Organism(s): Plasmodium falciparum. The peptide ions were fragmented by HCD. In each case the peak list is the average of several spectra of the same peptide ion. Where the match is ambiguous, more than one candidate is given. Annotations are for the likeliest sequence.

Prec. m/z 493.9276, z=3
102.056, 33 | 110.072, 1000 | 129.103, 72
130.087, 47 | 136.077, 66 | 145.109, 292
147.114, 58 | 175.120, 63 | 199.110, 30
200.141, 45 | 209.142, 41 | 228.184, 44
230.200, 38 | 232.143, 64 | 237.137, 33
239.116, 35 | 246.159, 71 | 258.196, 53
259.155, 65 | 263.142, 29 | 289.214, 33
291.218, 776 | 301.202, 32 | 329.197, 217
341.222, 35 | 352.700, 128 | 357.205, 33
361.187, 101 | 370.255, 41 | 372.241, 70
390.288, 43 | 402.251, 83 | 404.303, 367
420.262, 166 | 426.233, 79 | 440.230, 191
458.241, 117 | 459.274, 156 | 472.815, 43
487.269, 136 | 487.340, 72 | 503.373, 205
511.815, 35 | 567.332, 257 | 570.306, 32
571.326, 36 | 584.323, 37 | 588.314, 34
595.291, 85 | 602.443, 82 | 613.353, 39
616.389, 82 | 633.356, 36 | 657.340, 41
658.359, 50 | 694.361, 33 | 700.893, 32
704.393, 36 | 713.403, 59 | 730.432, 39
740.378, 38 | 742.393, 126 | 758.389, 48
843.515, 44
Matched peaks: 291.218 y1+, 420.262 y2+, 567.332 y3+, 704.393 y4+, 352.700 y4++, 259.155 b1+, 372.241 b2+, 487.269 b3+, 588.314 b4+, 595.291 b9++, 402.251 y2-H2O+, 570.306 b4-H2O+, 657.340 b5-H2O+, 758.389 b6-H2O+, 459.274 a3+, 239.116 int TH, 102.056 Imm-E, 110.072 Imm-H, 145.109 intact tag
Best hit: [+144.1021]-NLDTSTHFEK[+144.1021] [secure, 99%]
Elemental formula: C59[13C]6H102N16[15N]2O21
Theoretical neutral mass: 1478.7609 Da
Share of listed intensity explained: 53%
Bonds covered: 8 of 9
Order not shown by the fragments: S5-T6